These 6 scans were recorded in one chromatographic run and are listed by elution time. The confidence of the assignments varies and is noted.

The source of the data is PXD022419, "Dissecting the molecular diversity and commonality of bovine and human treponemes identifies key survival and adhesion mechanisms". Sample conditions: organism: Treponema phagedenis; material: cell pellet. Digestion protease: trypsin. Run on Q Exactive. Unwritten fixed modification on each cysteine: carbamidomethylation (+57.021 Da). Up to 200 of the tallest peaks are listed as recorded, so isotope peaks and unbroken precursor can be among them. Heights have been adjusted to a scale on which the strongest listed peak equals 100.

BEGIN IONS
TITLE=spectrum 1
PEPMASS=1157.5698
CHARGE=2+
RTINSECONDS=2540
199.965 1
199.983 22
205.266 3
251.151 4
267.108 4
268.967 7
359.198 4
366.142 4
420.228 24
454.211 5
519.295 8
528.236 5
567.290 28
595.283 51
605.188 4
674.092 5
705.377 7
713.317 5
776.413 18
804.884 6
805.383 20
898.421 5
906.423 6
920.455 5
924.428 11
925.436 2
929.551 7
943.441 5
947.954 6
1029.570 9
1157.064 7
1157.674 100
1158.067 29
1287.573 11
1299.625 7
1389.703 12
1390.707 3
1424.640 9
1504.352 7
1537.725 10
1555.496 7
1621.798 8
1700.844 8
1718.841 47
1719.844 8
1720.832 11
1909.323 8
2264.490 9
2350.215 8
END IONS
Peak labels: {"420.228": "y3 +CLK", "519.295": "y4 +V", "705.377": "y5 +W", "776.413": "y6 +A", "1389.703": "y11", "1621.798": "y13 +MT", "1718.841": "y14 +P", "595.283": "b6", "924.428": "b9 +PMT", "1287.573": "b12 +PEH", "1424.640": "b13 +H", "1537.725": "b14 +I", "804.884": "b15^2+ +A", "1700.844": "y14-H2O", "906.423": "b9-H2O", "567.290": "a6", "1157.064": "precursor^2+", "251.151": "int(HI)", "267.108": "int(EH)", "805.383": "b15^2+ 13C", "925.436": "b9 13C", "1390.707": "y11 13C", "1719.844": "y14 13C"}
Interpretation: IGSAEHPMTPEHHIAWVCLK at M+1, 0.90
Residues whose order the peaks leave open: I1-H6, M8-T9, P10-H12, C18-K20

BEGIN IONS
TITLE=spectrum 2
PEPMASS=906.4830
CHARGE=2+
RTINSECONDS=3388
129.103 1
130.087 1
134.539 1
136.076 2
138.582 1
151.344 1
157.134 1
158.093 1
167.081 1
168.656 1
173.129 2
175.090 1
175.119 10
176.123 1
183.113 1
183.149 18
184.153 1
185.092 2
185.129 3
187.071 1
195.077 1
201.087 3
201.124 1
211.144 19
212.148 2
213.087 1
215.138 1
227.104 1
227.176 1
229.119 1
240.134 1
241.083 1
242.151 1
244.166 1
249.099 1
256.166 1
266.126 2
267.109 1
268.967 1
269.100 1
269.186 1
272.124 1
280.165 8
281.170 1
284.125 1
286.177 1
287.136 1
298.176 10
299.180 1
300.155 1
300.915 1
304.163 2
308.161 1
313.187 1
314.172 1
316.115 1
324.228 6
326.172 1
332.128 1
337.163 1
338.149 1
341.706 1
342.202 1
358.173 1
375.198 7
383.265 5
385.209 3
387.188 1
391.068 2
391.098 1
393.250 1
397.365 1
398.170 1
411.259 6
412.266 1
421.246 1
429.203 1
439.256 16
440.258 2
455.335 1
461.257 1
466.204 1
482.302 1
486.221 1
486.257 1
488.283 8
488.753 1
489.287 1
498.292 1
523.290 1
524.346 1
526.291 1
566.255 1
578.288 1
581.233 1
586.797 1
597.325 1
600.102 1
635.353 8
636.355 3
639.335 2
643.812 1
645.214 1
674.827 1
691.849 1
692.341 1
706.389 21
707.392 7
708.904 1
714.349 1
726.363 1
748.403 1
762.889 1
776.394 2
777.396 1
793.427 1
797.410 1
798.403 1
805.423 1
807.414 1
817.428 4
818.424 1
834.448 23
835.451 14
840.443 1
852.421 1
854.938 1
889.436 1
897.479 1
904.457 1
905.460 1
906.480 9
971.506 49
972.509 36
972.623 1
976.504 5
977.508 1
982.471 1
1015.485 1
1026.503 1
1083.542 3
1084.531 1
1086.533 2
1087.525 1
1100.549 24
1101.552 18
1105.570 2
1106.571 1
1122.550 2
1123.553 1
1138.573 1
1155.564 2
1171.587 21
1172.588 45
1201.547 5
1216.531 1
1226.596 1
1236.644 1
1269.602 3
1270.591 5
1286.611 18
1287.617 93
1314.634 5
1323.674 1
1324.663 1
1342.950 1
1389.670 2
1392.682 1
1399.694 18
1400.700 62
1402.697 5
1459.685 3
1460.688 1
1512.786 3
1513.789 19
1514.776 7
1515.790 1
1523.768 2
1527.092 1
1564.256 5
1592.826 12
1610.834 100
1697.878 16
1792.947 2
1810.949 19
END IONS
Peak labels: {"175.119": "y1 +R", "304.163": "y2 +E", "375.198": "y3 +A", "488.283": "y4 +L", "635.353": "y5 +F", "706.389": "y6 +A", "834.448": "y7 +Q", "971.506": "y8 +H", "486.257": "y8^2+", "1100.549": "y9 +E", "1171.587": "y10 +A", "1286.611": "y11 +D", "643.812": "y11^2+", "1399.694": "y12 +L", "1512.786": "y13 +L", "805.423": "y14^2+ +P", "201.124": "b2 +LS", "298.176": "b3 +P", "411.259": "b4 +L", "524.346": "b5 +L", "976.504": "b9", "488.753": "b9^2+", "158.093": "y1-NH3", "287.136": "y2-NH3", "358.173": "y3-NH3", "817.428": "y7-NH3", "1592.826": "y14-NH3", "183.113": "b2-H2O", "280.165": "b3-H2O", "393.250": "b4-H2O", "173.129": "a2", "383.265": "a4", "300.155": "int(LDA)", "314.172": "int(LAE)", "316.115": "int(DAE)", "324.228": "int(PLL)", "337.163": "int(HQA)", "342.202": "int(LLD)", "439.256": "int(PLLD)", "466.204": "int(AEHQ)", "639.335": "int(PLLDAE)", "176.123": "y1 13C", "281.170": "b3-H2O 13C", "299.180": "b3 13C", "412.266": "b4 13C", "440.258": "int(PLLD) 13C", "489.287": "y4 13C", "636.355": "y5 13C", "707.392": "y6 13C", "818.424": "y7-NH3 13C", "835.451": "y7 13C", "972.509": "y8 13C", "977.508": "b9 13C", "1101.552": "y9 13C", "1172.588": "y10 13C", "1287.617": "y11 13C", "1400.700": "y12 13C", "1513.789": "y13 13C"}
Interpretation: LSPLLDAEHQAFLAER at M+2, 0.99
Residues whose order the peaks leave open: L1-S2

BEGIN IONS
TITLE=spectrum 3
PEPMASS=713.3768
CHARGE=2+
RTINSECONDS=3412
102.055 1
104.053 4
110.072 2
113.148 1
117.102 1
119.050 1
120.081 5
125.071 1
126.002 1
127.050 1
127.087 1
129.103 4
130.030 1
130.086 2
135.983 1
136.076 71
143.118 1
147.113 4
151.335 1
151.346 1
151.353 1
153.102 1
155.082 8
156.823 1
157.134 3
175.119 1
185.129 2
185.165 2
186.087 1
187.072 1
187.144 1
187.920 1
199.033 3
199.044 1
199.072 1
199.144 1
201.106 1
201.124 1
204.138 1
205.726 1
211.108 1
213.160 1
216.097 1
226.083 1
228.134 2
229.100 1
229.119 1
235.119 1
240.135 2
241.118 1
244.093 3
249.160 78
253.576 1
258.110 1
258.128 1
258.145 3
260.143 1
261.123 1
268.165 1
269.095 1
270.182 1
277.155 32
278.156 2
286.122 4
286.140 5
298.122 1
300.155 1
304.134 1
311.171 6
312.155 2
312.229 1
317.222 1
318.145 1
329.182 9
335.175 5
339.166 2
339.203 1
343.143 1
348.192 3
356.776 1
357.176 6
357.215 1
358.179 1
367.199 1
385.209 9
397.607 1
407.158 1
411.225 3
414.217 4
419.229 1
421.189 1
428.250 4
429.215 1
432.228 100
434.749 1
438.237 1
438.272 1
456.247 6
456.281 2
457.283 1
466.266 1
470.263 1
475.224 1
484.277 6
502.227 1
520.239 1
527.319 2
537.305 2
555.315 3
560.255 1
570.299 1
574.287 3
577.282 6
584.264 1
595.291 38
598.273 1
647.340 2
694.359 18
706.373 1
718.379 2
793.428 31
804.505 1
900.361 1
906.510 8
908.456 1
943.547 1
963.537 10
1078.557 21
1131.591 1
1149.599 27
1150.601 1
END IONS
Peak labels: {"147.113": "y1 +K", "335.175": "y3 +GM", "432.228": "y4 +P", "595.291": "y5 +Y", "694.359": "y6 +V", "793.428": "y7 +V", "906.510": "y8 +I", "963.537": "y9 +G", "1078.557": "y10 +N(deam)", "1149.599": "y11 +A", "277.155": "b2 +YL", "348.192": "b3 +A", "520.239": "b5 +N(deam)G", "129.103": "y1-H2O", "130.086": "y1-NH3", "260.143": "y2-H2O", "318.145": "y3-NH3", "414.217": "y4-H2O", "339.166": "y6-NH3^2+", "502.227": "b5-H2O", "249.160": "a2", "127.087": "int(PG-CO)", "155.082": "int(PG)", "157.134": "int(LA-CO)", "185.129": "int(LA)", "185.165": "int(IV-CO)", "187.072": "int(AN(deam))", "199.144": "int(VV)", "213.160": "int(IV)", "244.093": "int(AN(deam)G)", "261.123": "int(YP)", "270.182": "int(GIV)", "286.122": "int(PGM)", "286.140": "int(N(deam)GI)", "300.155": "int(LAN(deam))", "312.229": "int(IVV)", "357.176": "int(LAN(deam)G)", "385.209": "int(N(deam)GIV)", "104.053": "immonium M", "136.076": "immonium Y", "278.156": "b2 13C", "358.179": "int(LAN(deam)G) 13C", "1150.601": "y11 13C"}
Interpretation: YLAN(deam)GIVVYPGMK, 0.99
Residues whose order the peaks leave open: Y1-L2, G11-M12

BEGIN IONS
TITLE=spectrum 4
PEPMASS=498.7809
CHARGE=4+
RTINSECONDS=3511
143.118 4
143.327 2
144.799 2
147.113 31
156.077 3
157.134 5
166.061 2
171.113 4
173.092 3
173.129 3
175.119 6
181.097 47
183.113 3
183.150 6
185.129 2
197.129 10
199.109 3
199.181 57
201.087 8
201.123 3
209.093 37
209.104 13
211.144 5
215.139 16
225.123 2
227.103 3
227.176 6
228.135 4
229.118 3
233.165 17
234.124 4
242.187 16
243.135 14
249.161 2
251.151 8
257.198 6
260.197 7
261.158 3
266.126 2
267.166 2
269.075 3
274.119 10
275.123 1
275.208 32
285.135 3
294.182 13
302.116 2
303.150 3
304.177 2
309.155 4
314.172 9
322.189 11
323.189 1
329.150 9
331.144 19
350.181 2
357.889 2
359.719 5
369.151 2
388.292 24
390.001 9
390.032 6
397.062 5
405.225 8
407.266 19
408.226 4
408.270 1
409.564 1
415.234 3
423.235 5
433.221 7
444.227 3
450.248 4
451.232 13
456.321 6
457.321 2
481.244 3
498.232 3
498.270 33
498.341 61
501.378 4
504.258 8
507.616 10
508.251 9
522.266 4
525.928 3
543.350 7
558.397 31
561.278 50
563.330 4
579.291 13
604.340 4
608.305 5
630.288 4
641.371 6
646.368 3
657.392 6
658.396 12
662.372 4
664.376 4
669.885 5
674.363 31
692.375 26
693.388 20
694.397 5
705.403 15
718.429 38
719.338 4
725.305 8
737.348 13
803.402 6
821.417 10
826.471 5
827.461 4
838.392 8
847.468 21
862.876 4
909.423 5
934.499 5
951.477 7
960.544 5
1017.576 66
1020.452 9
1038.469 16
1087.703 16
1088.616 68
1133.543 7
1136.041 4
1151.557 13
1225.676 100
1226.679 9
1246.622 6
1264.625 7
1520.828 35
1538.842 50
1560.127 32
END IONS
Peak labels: {"147.113": "y1 +K", "275.208": "y2 +K", "388.292": "y3 +I", "501.378": "y4 +I", "558.397": "y5 +G", "718.429": "y6 +C", "359.719": "y6^2+", "847.468": "y7 +E", "1017.576": "y9 +GL", "1088.616": "y10 +A", "1225.676": "y11 +H", "669.885": "y12^2+ +I", "705.403": "y13^2+ +A", "1538.842": "y14 +E", "826.471": "y15^2+ +I", "227.103": "b2 +EP", "257.198": "y2-H2O", "415.234": "y7-H2O^2+", "604.340": "y11-H2O^2+", "1520.828": "y14-H2O", "209.093": "b2-H2O", "199.109": "a2", "664.376": "precursor^3+", "143.118": "int(GL-CO)", "157.134": "int(AI-CO)", "171.113": "int(GL)", "173.092": "int(EA-CO)", "183.150": "int(PL-CO)", "185.129": "int(AI)", "199.181": "int(LI-CO)", "201.087": "int(EA)", "209.104": "int(HA)", "211.144": "int(PL)", "215.139": "int(IE-CO)", "225.123": "int(IE-H2O)", "227.176": "int(LI)", "242.187": "int(IK)", "243.135": "int(IE)", "251.151": "int(IH)", "266.126": "int(HAG)", "314.172": "int(IEA)", "322.189": "int(AIH)", "331.144": "int(CGI)", "444.227": "int(CGII)", "451.232": "int(EAIH)", "323.189": "int(AIH) 13C", "1226.679": "y11 13C"}
Interpretation: EPLIEAIHAGLECGIIKK at M+1, 0.99
Residues whose order the peaks leave open: E1-P2, G10-L11

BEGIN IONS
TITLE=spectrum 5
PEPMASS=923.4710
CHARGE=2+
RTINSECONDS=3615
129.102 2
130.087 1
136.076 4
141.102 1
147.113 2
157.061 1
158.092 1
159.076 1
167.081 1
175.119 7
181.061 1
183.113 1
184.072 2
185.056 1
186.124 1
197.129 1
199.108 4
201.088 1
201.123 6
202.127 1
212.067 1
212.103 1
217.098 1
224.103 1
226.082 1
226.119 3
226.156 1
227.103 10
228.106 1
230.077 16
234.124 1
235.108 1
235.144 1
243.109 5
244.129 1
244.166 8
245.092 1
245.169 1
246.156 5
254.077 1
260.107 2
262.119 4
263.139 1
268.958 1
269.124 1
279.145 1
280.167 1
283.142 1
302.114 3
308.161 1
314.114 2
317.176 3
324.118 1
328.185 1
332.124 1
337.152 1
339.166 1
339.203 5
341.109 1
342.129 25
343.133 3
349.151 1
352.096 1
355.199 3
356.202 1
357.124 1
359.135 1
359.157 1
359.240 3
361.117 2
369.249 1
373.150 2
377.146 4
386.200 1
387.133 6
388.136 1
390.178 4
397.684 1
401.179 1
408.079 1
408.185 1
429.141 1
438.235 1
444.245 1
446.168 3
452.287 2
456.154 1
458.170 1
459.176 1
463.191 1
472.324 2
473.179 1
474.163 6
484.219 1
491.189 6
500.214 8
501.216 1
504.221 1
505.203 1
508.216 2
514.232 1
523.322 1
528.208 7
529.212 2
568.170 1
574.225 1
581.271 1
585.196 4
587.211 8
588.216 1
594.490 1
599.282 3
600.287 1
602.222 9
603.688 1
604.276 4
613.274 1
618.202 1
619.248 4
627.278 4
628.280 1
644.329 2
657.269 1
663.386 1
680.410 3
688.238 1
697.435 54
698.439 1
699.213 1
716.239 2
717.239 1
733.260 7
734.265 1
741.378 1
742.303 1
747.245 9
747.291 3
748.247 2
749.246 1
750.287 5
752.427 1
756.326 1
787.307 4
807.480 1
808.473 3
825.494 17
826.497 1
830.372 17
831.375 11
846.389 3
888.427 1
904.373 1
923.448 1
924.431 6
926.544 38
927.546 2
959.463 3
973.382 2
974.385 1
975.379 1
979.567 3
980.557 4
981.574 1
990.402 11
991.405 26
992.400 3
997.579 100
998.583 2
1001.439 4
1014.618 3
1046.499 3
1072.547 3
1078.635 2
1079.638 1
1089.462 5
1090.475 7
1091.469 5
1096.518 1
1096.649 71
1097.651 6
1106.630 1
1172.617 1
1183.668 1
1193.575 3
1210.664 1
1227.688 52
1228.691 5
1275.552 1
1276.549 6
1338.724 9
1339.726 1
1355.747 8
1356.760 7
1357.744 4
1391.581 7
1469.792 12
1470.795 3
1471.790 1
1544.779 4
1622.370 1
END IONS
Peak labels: {"175.119": "y1 +R", "246.156": "y2 +A", "359.240": "y3 +I", "472.324": "y4 +L", "697.435": "y6 +PQ", "825.494": "y7 +Q", "926.544": "y8 +T", "997.579": "y9 +A", "1096.649": "y10 +V", "1227.688": "y11 +M", "1355.747": "y12 +Q", "1469.792": "y13 +N", "230.077": "b2 +NN(deam)", "377.146": "b3 +F", "491.189": "b4 +N", "619.248": "b5 +Q", "750.287": "b6 +M", "158.092": "y1-NH3", "680.410": "y6-NH3", "808.473": "y7-NH3", "979.567": "y9-H2O", "980.557": "y9-NH3", "1078.635": "y10-H2O", "1210.664": "y11-NH3", "1338.724": "y12-NH3", "212.067": "b2-H2O", "359.135": "b3-H2O", "473.179": "b4-H2O", "474.163": "b4-NH3", "602.222": "b5-NH3", "733.260": "b6-NH3", "349.151": "a3", "463.191": "a4", "226.119": "int(QP)", "234.124": "int(FN-CO)", "243.109": "int(NQ)", "260.107": "int(QM)", "262.119": "int(FN)", "339.203": "int(PQL)", "390.178": "int(FNQ)", "452.287": "int(PQLI)", "505.203": "int(N(deam)FNQ)", "523.322": "int(PQLIA)", "698.439": "y6 13C", "734.265": "b6-NH3 13C", "826.497": "y7 13C", "927.546": "y8 13C", "998.583": "y9 13C", "1079.638": "y10-H2O 13C", "1097.651": "y10 13C", "1228.691": "y11 13C", "1339.726": "y12-NH3 13C", "1356.760": "y12 13C", "1470.795": "y13 13C", "1471.790": "y13 13C2"}
Interpretation: NN(deam)FNQMVATQPQLIAR, 0.80; else N(deam)NFNQMVATQPQLIAR, 0.15
The fragments leave the site open.

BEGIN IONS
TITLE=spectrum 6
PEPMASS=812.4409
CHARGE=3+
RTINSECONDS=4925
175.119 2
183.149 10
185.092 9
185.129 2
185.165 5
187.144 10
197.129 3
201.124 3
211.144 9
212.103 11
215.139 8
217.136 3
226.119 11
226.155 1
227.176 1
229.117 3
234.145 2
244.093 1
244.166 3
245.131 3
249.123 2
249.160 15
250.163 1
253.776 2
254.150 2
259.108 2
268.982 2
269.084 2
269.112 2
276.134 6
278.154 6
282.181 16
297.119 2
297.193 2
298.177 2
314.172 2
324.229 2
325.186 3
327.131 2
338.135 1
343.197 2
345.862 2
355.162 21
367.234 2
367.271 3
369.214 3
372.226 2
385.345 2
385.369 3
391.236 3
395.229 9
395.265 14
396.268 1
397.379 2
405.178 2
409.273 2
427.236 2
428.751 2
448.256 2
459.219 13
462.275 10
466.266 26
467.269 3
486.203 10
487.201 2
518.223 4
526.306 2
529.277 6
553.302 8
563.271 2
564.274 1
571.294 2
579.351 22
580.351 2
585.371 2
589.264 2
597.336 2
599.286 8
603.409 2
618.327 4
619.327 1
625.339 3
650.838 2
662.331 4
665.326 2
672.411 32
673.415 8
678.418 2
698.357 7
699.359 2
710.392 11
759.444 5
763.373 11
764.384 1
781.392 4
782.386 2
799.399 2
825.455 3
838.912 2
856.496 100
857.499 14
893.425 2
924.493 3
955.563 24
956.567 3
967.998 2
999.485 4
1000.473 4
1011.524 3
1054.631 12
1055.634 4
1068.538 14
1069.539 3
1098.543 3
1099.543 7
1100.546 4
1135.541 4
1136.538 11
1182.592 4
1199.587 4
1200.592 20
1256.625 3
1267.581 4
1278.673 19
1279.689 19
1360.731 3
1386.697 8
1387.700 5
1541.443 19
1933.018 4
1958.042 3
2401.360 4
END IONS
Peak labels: {"278.154": "y2 +MK", "391.236": "y3 +I", "462.275": "y4 +A", "672.411": "y6 +PI", "759.444": "y7 +S", "856.496": "y8 +P", "428.751": "y8^2+", "955.563": "y9 +V", "1054.631": "y10 +V", "343.197": "b4", "618.327": "b7 +GFA", "781.392": "b8 +Y", "1135.541": "b11 +PQE", "212.103": "b3-H2O", "325.186": "b4-H2O", "529.277": "b6-H2O", "763.373": "b8-H2O", "276.134": "int(GFA)", "282.181": "int(PIA)", "298.177": "int(SPI)", "355.162": "int(PQE)", "369.214": "int(SPIA)", "395.229": "int(PSPI)", "395.265": "int(PIAI)", "466.266": "int(PSPIA)", "486.203": "int(PQEM)", "518.223": "int(YPQE)", "526.306": "int(PIAIM)", "579.351": "int(PSPIAI)", "599.286": "int(PQEML)", "698.357": "int(PQEMLV)", "396.268": "int(PIAI) 13C", "467.269": "int(PSPIA) 13C", "580.351": "int(PSPIAI) 13C", "619.327": "b7 13C", "673.415": "y6 13C", "699.359": "int(PQEMLV) 13C", "857.499": "y8 13C", "956.567": "y9 13C", "1055.634": "y10 13C", "1136.538": "b11 13C"}
Interpretation: GATLGFAYPQEMLVVPSPIAIMK at M+2, 0.98
Residues whose order the peaks leave open: G1-L4, G5-A7, P9-E11, M12-L13, P18-I19, M22-K23